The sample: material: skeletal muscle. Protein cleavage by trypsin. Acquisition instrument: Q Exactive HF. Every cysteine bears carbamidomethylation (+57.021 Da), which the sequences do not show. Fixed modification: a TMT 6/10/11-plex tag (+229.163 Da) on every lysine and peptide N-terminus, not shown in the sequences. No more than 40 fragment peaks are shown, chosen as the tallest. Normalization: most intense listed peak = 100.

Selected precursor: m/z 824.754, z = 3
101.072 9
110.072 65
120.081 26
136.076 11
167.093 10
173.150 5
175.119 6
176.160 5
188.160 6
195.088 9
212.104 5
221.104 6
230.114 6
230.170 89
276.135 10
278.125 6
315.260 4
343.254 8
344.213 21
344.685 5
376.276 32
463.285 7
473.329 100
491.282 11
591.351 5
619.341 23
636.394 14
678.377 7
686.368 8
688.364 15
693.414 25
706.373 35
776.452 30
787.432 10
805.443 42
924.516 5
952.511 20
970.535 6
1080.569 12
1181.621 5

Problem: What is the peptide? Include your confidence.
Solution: NFQSVFQTQEGHM[Oxidation]GYPK - 0.99

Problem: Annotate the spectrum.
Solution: y1 at 376.276 | y2 at 473.329 | y3 at 636.394 | y4 at 693.414 | b1 at 344.213 | b2 at 491.282 | b3 at 619.341 | b4 at 706.373 | b5 at 805.443 | b6 at 952.511 | b7 at 1080.569 | b8 at 1181.621 | y5-CH4SO at 776.452 | y7-CH4SO at 970.535 | b4-H2O at 688.364 | b5-H2O at 787.432 | a2 at 463.285 | a3 at 591.351 | a4 at 678.377 | a6 at 924.516 | internal-GH-CO at 167.093 | internal-GH at 195.088 | internal-QT-H2O at 212.104 | internal-QT at 230.114 | internal-FQ at 276.135 | imm. Q at 101.072 | imm. H at 110.072 | imm. F at 120.081 | imm. Y at 136.076 | intact tag at 230.170

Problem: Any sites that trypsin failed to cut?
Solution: None.

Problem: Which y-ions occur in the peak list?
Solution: y1, y2, y3 and y4.